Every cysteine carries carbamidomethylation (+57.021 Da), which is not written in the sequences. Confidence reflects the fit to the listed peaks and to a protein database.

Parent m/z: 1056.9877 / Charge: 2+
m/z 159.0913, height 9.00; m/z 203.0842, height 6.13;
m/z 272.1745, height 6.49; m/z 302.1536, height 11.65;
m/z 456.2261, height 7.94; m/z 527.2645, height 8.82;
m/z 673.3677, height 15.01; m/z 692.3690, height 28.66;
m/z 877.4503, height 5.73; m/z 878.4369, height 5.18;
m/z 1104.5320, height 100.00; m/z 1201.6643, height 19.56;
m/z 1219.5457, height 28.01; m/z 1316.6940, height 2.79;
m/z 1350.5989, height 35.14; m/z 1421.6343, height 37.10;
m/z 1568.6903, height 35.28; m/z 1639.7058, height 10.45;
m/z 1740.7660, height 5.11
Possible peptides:
#1 AMVATAFAMDPEADGFEALR (confidence 90%)
Formula: C92H141N23O30S2 | Calculated monoisotopic mass: 2111.9656 Da | Matched intensity: 72% | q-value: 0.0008 | Measured neutral mass: 2111.961 Da
Peak annotations:
  692.3690 y6
  878.4369 y8
  1104.5320 y10
  1219.5457 y11
  1350.5989 y12
  1568.6903 y14
  1740.7660 y16
  203.0842 b2
  302.1536 b3
  456.2261 b5-H2O
  527.2645 b6-H2O

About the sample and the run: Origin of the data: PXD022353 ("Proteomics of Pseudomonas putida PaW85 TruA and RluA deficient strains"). Source species: Pseudomonas putida KT2440. Experimental condition: strain: PaW85 (KT2440 isogenic); material: whole cells; genotype: truA deletion; medium: M9 glucose + casamino acids; time: mid-log phase. Protein cleavage by trypsin. Instrument used: LTQ Orbitrap XL.